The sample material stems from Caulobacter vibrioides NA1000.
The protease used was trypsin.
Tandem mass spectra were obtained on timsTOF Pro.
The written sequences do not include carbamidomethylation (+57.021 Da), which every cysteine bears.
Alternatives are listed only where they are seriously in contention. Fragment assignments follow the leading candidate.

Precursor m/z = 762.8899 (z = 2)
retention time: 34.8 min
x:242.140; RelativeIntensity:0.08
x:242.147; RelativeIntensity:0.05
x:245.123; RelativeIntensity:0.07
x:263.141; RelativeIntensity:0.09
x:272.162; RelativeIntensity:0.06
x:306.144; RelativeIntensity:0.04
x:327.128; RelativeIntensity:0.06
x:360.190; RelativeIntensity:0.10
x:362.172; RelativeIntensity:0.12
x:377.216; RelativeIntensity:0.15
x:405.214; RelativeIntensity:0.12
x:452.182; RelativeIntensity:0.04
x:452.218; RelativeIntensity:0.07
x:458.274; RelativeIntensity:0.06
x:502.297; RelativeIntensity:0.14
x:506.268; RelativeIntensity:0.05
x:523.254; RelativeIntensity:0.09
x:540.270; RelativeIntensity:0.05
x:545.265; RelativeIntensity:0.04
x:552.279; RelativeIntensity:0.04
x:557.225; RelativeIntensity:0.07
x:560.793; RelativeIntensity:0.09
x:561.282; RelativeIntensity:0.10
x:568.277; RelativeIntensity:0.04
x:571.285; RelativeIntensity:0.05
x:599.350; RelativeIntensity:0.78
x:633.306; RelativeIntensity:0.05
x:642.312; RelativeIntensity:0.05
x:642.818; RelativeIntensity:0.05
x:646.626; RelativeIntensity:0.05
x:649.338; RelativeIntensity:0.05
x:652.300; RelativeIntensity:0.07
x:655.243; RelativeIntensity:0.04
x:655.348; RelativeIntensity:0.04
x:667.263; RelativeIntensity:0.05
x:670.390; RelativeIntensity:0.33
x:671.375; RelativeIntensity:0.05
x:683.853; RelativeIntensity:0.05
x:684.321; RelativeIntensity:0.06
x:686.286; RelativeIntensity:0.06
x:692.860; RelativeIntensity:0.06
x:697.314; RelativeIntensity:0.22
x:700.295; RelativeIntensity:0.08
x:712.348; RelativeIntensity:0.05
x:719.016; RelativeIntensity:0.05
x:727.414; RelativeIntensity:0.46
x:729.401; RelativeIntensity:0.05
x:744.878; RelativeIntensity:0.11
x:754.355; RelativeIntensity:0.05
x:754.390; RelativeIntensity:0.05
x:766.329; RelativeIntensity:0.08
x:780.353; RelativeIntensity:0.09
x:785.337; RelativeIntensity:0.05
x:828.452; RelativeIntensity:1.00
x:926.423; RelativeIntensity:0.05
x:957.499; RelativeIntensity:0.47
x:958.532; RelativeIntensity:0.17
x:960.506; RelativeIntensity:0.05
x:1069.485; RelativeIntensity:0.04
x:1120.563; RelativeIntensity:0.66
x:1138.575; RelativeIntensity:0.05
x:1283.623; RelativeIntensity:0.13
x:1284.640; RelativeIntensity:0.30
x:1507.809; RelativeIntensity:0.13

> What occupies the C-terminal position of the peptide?
R = arginine.

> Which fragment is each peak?
- y4, 502.30
- y5, 599.35
- y6, 670.39
- y7, 727.41
- y8, 828.45
- y9, 957.50
- y10, 1120.56
- y10 2+, 560.79
- y11, 1283.62
- y11 2+, 642.31
- b3, 242.15
- b4, 405.21
- b5, 568.28
- b6, 697.31
- b9, 926.42
- y10-NH3 2+, 552.28
- y11-H2O 2+, 633.31
- b7-H2O, 780.35
- a4, 377.22
- int VY, 263.14
- int YYET, 557.23
- y11 2+ isotope, 642.82

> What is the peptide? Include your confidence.
AAVYYETGAPDVLR [almost certain, 99%]